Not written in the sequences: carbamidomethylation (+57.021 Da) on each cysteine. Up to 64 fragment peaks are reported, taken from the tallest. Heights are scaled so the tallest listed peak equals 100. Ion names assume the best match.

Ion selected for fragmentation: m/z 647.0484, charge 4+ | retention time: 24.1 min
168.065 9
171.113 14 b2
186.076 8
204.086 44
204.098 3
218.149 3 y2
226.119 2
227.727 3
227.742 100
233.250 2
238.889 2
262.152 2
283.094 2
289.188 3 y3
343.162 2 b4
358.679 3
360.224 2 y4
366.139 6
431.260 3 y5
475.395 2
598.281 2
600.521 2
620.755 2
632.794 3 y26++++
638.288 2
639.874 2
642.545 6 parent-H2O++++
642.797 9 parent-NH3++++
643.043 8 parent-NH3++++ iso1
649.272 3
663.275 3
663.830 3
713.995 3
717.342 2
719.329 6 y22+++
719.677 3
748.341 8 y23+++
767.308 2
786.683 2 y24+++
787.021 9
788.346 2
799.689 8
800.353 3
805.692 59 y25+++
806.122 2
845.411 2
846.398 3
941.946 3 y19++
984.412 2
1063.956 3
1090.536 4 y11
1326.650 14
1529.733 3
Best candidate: GLGDSGSEGHSSLSSHSNSEELAAAAK (confidence 0.90)
Mods: none; Matched intensity: 34%; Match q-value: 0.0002; Precursor neutral mass: 2584.164 Da

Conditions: The protein sample was treated with trypsin for digestion. These are HCD spectra.